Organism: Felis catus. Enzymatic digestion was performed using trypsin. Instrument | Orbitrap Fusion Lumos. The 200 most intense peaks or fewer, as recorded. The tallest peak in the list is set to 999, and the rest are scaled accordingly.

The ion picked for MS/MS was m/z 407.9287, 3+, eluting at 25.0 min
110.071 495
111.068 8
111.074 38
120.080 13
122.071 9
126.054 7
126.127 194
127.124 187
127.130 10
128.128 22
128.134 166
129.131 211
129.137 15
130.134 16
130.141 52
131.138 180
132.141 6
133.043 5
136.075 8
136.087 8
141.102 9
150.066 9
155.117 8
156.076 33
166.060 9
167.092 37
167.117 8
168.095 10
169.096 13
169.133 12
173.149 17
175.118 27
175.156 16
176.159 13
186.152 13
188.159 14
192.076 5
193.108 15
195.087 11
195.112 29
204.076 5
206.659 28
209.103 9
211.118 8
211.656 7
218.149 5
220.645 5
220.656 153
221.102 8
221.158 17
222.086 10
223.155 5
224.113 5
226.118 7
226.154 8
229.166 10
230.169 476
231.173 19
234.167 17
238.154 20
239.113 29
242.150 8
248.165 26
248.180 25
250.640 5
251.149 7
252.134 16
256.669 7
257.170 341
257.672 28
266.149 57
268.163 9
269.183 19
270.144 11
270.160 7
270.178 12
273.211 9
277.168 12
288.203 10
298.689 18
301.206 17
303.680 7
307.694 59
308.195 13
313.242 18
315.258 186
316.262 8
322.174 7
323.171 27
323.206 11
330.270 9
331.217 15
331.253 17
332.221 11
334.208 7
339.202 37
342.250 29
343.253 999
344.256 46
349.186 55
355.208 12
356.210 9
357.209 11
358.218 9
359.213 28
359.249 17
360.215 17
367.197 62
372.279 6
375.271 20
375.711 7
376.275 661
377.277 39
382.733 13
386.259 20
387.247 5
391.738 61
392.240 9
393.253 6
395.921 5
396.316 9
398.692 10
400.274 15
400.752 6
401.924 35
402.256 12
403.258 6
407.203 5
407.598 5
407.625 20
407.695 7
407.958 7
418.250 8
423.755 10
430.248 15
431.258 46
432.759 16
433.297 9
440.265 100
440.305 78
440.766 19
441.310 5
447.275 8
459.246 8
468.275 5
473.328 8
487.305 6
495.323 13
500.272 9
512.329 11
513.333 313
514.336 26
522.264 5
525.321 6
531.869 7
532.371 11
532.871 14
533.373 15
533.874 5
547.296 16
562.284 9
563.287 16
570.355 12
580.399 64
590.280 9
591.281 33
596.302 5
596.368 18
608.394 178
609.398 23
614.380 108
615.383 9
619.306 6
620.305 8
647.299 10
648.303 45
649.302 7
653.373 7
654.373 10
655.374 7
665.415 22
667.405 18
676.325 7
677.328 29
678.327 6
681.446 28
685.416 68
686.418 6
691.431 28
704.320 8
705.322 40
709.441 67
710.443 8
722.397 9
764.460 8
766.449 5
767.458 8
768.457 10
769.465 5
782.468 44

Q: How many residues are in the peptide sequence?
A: The peptide has 7 residues.

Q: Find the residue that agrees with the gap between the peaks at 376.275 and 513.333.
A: The two peaks differ by 137.058; this matches histidine (H), residue mass 137.059.

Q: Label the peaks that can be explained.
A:
m/z 376.28: y1+
m/z 513.33: y2+
m/z 257.17: y2++
m/z 614.38: y3+
m/z 307.69: y3++
m/z 685.42: y4+
m/z 782.47: y5+
m/z 391.74: y5++
m/z 440.27: y6++
m/z 343.25: b1+
m/z 440.31: b2+
m/z 608.39: b4+
m/z 709.44: b5+
m/z 423.76: b6++
m/z 359.25: y1-NH3+
m/z 495.32: y2-H2O+
m/z 596.37: y3-H2O+
m/z 298.69: y3-H2O++
m/z 667.41: y4-H2O+
m/z 334.21: y4-H2O++
m/z 764.46: y5-H2O+
m/z 382.73: y5-H2O++
m/z 431.26: y6-H2O++
m/z 691.43: b5-H2O+
m/z 315.26: a1+
m/z 580.40: a4+
m/z 681.45: a5+
m/z 401.92: precursor-H2O+++
m/z 141.10: int(PA-CO)
m/z 167.12: int(PP-CO)
m/z 169.10: int(PA)
m/z 195.11: int(PP)
m/z 211.12: int(TH-CO)
m/z 221.10: int(TH-H2O)
m/z 239.11: int(TH)
m/z 252.13: int(PAT-H2O)
m/z 266.15: int(PPA)
m/z 270.14: int(PAT)
m/z 367.20: int(PPAT)
m/z 407.20: int(PATH)
m/z 110.07: immonium H
m/z 230.17: tag ion
m/z 126.13: reporter ion
m/z 127.12: reporter ion
m/z 127.13: reporter ion
m/z 128.13: reporter ion
m/z 128.13: reporter ion
m/z 129.13: reporter ion
m/z 129.14: reporter ion
m/z 130.13: reporter ion
m/z 130.14: reporter ion
m/z 131.14: reporter ion
m/z 111.07: immonium H iso1
m/z 132.14: reporter ion iso1
m/z 231.17: tag ion iso1
m/z 257.67: y2++ iso1
m/z 308.20: y3++ iso1
m/z 316.26: a1+ iso1
m/z 344.26: b1+ iso1
m/z 377.28: y1+ iso1
m/z 392.24: y5++ iso1
m/z 402.26: precursor-H2O+++ iso1
m/z 440.77: y6++ iso1
m/z 441.31: b2+ iso1
m/z 514.34: y2+ iso1
m/z 609.40: b4+ iso1
m/z 615.38: y3+ iso1
m/z 686.42: y4+ iso1
m/z 710.44: b5+ iso1

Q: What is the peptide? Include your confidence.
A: (tmt)-IPPATHK(tmt) (99%)

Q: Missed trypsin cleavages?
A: Count: 0.

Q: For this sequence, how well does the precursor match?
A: The error is -0.3 ppm relative to the theoretical m/z of 407.9288.

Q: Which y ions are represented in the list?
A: y1, y2, y3, y4, y5 and y6.

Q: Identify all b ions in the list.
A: b1, b2, b4, b5 and b6.